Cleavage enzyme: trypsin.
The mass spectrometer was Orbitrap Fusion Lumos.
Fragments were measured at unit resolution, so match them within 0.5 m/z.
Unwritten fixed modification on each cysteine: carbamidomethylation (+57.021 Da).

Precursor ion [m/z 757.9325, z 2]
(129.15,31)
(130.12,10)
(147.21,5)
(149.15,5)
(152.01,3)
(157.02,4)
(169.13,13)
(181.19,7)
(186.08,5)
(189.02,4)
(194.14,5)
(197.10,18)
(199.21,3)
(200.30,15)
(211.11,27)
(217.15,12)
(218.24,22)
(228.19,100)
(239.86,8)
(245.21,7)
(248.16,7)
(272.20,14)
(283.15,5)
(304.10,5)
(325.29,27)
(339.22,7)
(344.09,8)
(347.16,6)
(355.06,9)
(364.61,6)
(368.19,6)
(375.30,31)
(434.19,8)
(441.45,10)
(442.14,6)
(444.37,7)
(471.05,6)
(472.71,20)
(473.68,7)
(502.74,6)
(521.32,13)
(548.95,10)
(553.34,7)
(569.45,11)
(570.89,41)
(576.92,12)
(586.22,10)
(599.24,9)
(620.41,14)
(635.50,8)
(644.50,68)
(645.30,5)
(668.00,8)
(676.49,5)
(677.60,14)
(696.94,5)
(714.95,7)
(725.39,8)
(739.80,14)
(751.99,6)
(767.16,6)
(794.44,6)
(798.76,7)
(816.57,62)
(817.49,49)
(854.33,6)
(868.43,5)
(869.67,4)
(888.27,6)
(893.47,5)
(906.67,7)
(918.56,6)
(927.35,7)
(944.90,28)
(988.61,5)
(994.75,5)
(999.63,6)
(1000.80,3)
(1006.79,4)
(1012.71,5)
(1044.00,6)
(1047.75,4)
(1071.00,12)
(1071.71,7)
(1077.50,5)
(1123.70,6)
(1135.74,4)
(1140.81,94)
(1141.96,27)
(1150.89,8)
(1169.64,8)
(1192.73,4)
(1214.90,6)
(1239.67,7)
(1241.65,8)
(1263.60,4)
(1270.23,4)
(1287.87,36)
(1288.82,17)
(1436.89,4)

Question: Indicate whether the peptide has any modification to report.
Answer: No reportable modification.

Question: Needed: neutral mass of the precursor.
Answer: With 1.00728 as the proton mass, (m/z − 1.00728) × 2 = 1513.850 Da.

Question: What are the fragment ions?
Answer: {"y1": 147.21, "y2": 218.24, "y4": 434.19, "y5": 521.32, "y6": 620.41, "y8": 816.57, "y9++": 472.71, "y11": 1140.81, "y11++": 570.89, "y12": 1287.87, "y12++": 644.50, "b2": 228.19, "b3": 375.30, "b9": 994.75, "y1-H2O": 129.15, "y11-NH3": 1123.70, "b2-NH3": 211.11, "b5-H2O": 553.34, "a4": 444.37, "a2 or y2-H2O": 200.30, "y11 13C": 1141.96, "y12 13C": 1288.82}

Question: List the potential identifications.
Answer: VQFPVKPVVSSEAK
Probability correct: 0.99

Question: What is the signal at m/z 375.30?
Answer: m/z 375.30 is due to b3, that is, the first 3 residues (VQF), charge 1+.

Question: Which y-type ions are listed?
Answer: y1, y2, y4, y5, y6, y8, y9, y11 and y12.